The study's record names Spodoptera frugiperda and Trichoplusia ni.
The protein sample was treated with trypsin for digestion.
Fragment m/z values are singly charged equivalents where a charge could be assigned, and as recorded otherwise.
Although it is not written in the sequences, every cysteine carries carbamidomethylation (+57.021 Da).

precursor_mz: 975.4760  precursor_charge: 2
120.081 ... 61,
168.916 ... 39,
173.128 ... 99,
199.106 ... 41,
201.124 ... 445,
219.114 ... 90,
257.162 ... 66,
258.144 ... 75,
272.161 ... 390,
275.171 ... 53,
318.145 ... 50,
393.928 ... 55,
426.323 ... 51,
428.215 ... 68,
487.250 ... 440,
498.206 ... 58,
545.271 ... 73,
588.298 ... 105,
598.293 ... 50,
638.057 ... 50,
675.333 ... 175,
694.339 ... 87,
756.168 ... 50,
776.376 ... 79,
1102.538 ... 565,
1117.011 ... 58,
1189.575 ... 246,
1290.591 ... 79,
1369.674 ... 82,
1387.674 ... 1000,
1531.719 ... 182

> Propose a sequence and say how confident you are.
SLAFGSPTSPTQTSTPDQK (prob. 99%)

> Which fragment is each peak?
immonium F (120.081); a2 (173.128); internal PT (199.106); b2 (201.124); internal AF (219.114); y2-18 (257.162); y2-17 (258.144); b3 (272.161); y2 (275.171); internal PTQT (428.215); y4 (487.250); b6-18 (545.271); y5 (588.298); y6 (675.333); y13^2+ (694.339); y7 (776.376); y10 (1102.538); y11 (1189.575); y13-18 (1369.674); y13 (1387.674); y15 (1531.719)

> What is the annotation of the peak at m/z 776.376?
m/z 776.376: y7, the last 7 residues (TSTPDQK), charge 1+.